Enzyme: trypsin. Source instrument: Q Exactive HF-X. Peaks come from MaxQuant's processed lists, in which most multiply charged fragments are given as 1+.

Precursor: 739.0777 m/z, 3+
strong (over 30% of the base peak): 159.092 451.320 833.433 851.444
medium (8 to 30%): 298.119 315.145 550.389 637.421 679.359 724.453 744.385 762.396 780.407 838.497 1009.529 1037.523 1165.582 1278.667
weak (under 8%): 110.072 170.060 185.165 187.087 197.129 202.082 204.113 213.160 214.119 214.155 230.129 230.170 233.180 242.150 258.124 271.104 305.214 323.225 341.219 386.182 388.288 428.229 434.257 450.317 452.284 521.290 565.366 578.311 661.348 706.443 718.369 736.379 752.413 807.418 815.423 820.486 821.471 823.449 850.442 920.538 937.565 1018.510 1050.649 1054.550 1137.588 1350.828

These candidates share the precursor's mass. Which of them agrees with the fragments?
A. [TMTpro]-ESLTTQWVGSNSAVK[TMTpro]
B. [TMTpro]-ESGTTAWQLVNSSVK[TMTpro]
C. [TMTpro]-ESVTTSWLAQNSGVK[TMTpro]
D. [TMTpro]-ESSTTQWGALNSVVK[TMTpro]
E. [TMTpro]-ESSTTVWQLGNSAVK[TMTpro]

Best fit: B
The matched b and y ions number 4 for A, 16 for B, 4 for C, 4 for D and 4 for E.

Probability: 0.99
Ions assigned: 159.092 -> immonium W, 185.165 -> int(LV-28), 202.082 -> int(NS), 213.160 -> int(LV), 214.119 -> int(VN), 214.155 -> int(QL-28), 230.129 -> int(AW-28), 242.150 -> int(QL), 258.124 -> int(AW), 305.214 -> intact tag, 315.145 -> int(WQ), 341.219 -> int(QLV), 386.182 -> int(AWQ), 428.229 -> int(WQL), 434.257 -> b1, 451.320 -> y1, 521.290 -> b2, 550.389 -> y2, 578.311 -> b3, 637.421 -> y3, 661.348 -> b4-18, 679.359 -> b4, 706.443 -> y4-18, 724.453 -> y4, 752.413 -> a5, 762.396 -> b5-18, 780.407 -> b5, 820.486 -> y5-18, 821.471 -> y5-17, 823.449 -> a6, 833.433 -> b6-18, 838.497 -> y5, 851.444 -> b6, 920.538 -> y6-17, 937.565 -> y6, 1009.529 -> a7, 1037.523 -> b7, 1050.649 -> y7, 1137.588 -> a8, 1165.582 -> b8, 1278.667 -> b9